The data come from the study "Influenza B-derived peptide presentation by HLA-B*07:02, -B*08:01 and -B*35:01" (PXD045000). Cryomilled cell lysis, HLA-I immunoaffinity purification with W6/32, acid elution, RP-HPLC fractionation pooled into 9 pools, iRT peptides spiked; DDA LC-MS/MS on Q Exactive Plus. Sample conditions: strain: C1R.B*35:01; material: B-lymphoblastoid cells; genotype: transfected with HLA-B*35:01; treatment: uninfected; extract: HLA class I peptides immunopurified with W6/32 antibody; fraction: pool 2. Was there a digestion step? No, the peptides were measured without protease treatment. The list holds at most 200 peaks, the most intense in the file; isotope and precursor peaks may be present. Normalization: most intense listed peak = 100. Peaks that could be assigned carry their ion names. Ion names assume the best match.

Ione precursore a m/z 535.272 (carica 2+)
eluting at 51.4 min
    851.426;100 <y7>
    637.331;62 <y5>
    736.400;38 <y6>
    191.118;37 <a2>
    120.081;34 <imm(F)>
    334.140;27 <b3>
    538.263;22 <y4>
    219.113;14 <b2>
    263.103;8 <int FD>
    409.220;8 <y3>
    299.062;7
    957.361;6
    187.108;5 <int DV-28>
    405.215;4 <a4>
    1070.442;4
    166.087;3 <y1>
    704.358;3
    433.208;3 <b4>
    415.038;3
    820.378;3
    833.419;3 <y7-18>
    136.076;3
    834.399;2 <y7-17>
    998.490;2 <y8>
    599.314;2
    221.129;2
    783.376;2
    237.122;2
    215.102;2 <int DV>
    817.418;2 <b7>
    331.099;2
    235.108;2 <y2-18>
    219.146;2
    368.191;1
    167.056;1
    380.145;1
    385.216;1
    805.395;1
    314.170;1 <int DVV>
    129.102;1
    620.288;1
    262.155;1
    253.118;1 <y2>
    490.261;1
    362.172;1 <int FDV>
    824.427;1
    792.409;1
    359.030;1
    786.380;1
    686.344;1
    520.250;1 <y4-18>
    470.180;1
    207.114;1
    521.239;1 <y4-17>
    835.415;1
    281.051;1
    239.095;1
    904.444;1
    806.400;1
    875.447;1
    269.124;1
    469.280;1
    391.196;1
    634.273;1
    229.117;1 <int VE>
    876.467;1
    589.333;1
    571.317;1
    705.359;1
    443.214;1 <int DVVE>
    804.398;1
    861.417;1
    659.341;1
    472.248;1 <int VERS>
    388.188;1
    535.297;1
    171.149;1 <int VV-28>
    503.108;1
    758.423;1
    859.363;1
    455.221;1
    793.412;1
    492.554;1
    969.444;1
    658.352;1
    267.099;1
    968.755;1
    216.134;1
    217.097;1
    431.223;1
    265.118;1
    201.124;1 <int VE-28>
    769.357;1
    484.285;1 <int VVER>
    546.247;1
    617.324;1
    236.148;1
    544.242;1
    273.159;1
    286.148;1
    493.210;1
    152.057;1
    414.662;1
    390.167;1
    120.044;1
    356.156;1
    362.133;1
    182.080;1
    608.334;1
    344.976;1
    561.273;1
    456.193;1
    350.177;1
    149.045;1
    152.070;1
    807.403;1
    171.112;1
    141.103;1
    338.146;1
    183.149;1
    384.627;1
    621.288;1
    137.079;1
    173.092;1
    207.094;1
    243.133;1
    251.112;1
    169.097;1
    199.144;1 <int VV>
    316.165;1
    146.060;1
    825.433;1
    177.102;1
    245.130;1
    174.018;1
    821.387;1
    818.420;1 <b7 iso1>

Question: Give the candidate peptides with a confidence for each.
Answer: AFDVVERSF 99%

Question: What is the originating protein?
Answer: TGF-beta-activated kinase 1 and MAP3K7-binding protein 1 (TAB1, Q15750), residues 109 to 117.